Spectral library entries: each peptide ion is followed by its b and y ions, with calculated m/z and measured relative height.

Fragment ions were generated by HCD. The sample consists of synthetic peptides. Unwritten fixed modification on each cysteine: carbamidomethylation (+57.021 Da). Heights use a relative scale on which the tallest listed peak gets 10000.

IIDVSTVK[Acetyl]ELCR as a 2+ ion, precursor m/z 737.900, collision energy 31
175.119 600 [y1]
227.175 2300 [b2]
335.150 1300 [y2]
342.202 5801 [b3]
441.271 700 [b4]
448.234 1200 [y3]
528.303 200 [b5]
577.276 2000 [y4]
629.350 100 [b6]
747.382 4800 [y5]
846.450 2500 [y6]
947.498 3799 [y7]
1034.530 10000 [y8]
1133.598 2500 [y9]
1248.625 8701 [y10]
1361.709 600 [y11]

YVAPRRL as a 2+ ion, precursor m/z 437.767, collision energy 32
132.102 714 [y1]
263.139 10000 [b2]
271.182 1428 [y4²⁺]
288.203 1428 [y2]
306.701 2856 [y5²⁺]
334.176 1428 [b3]
356.235 3572 [y6²⁺]
372.219 1190 [b6²⁺]
541.357 1428 [y4]
587.330 1428 [b5]
612.394 3096 [y5]
711.462 1190 [y6]

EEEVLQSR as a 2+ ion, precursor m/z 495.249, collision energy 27
175.119 300 [y1]
252.150 400 [y4²⁺]
259.092 1100 [b2]
262.151 2700 [y2]
301.685 300 [y5²⁺]
366.206 100 [y6²⁺]
388.135 800 [b3]
390.210 5000 [y3]
487.203 200 [b4]
503.294 10000 [y4]
602.362 3301 [y5]
731.405 3899 [y6]
860.447 200 [y7]

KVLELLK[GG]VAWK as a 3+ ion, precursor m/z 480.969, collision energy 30
147.113 3701 [y1]
228.171 500 [b2]
252.152 300 [y4²⁺]
333.192 5601 [y2]
341.255 1000 [b3]
373.221 1700 [y5²⁺]
404.229 6401 [y3]
429.763 1500 [y6²⁺]
469.805 500 [b7²⁺]
470.297 3201 [b4]
486.305 600 [y7²⁺]
503.298 10000 [y4]
583.381 6499 [b5]
607.369 200 [y9²⁺]
647.898 100 [b10²⁺]
696.465 3799 [b6]
745.436 6401 [y5]
858.520 1600 [y6]
938.603 600 [b7]
971.604 500 [y7]
1100.646 300 [y8]
1108.709 100 [b9]

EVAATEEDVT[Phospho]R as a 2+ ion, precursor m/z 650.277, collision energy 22
175.119 400 [y1]
229.118 3701 [b2]
300.155 2500 [b3]
356.133 600 [y2]
371.193 1801 [b4]
455.201 400 [y3]
465.184 1100 [y7²⁺]
472.240 1100 [b5]
500.703 1200 [y8²⁺]
536.221 3601 [y9²⁺]
570.228 1600 [y4]
585.756 400 [y10²⁺]
601.283 4700 [b6]
699.271 2700 [y5]
730.325 1100 [b7]
828.313 3799 [y6]
845.352 100 [b8]
929.361 10000 [y7]
944.421 200 [b9]
1000.398 4199 [y8]
1071.435 7100 [y9]

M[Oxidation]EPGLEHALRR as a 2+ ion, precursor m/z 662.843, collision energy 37
175.119 2600 [y1]
277.085 300 [b2]
326.704 800 [y5²⁺]
331.220 100 [y2]
391.225 100 [y6²⁺]
444.304 100 [y3]
447.767 200 [y7²⁺]
476.278 200 [y8²⁺]
515.341 300 [y4]
524.804 10000 [y9²⁺]
589.325 500 [y10²⁺]
652.400 700 [y5]
781.443 200 [y6]
951.548 200 [y8]
1048.601 600 [y9]

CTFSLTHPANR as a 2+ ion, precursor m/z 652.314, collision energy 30
175.119 1899 [y1]
262.086 2600 [b2]
348.183 500 [y6²⁺]
404.725 400 [y7²⁺]
409.154 1100 [b3]
448.241 400 [y8²⁺]
457.252 10000 [y4]
496.186 900 [b4]
521.775 2300 [y9²⁺]
572.299 400 [y10²⁺]
594.311 5200 [y5]
695.358 7100 [y6]
808.442 2500 [y7]
847.377 1100 [b7]
895.474 5298 [y8]
1042.543 6899 [y9]

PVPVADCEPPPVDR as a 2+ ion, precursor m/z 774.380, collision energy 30
175.119 800 [y1]
197.128 3501 [b2]
290.146 200 [y2]
294.181 400 [b3]
393.250 400 [b4]
464.287 200 [b5]
485.227 100 [y8²⁺]
486.267 500 [y4]
578.259 100 [y10²⁺]
579.314 200 [b6]
583.320 1100 [y5]
627.793 100 [y11²⁺]
676.319 10000 [y12²⁺]
680.373 7700 [y6]
725.853 700 [y13²⁺]
809.415 1000 [y7]
868.387 300 [b8]
965.440 200 [b9]
969.446 2000 [y8]
1062.492 100 [b10]
1084.473 1600 [y9]
1155.510 3501 [y10]
1254.578 500 [y11]
1351.631 2500 [y12]

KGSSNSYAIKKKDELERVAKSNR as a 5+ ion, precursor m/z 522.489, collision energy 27
175.119 811 [y1]
186.124 270 [b2]
281.135 270 [b6²⁺]
360.188 270 [b4]
401.226 270 [y10³⁺]
469.925 811 [b13³⁺]
474.231 1081 [b5]
482.267 270 [y12³⁺]
524.965 811 [y13³⁺]
536.815 811 [y9²⁺]
561.263 2974 [b6]
567.664 2433 [y14³⁺]
601.336 1621 [y10²⁺]
605.358 3784 [y15³⁺]
629.037 10000 [y16³⁺]
658.849 1081 [y11²⁺]
683.392 2703 [y17³⁺]
712.403 1081 [y18³⁺]
722.897 811 [y12²⁺]
724.326 540 [b7]
750.417 270 [y19³⁺]
786.944 540 [y13²⁺]
795.363 270 [b8]

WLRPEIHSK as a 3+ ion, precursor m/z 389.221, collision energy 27
147.113 700 [y1]
186.106 300 [y3²⁺]
234.145 1801 [y2]
242.648 300 [y4²⁺]
355.695 200 [y6²⁺]
371.204 700 [y3]
433.746 1200 [y7²⁺]
466.759 200 [b7²⁺]
484.288 300 [y4]
490.288 10000 [y8²⁺]
510.275 400 [b8²⁺]
682.367 300 [b5]
710.383 400 [y6]
795.451 200 [b6]

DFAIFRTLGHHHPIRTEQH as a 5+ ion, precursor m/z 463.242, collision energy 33
156.077 10000 [y1]
263.103 2354 [b2]
284.135 196 [y2]
334.140 392 [b3]
339.846 784 [y8³⁺]
385.532 2942 [y9³⁺]
431.218 588 [y10³⁺]
440.735 5688 [y7²⁺]
450.225 392 [y11³⁺]
509.265 4314 [y8²⁺]
577.794 784 [y9²⁺]
622.659 1372 [y15³⁺]
660.354 392 [y16³⁺]
880.464 1765 [y7]

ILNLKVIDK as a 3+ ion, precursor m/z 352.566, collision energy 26
147.113 3000 [y1]
227.175 900 [b2]
262.140 2400 [y2]
341.218 900 [b3]
358.239 500 [y6²⁺]
375.224 1700 [y3]
415.261 5200 [y7²⁺]
455.292 1000 [b8²⁺]
471.803 10000 [y8²⁺]
474.292 2600 [y4]
602.387 3201 [y5]
681.466 700 [b6]
715.471 2900 [y6]
829.514 1600 [y7]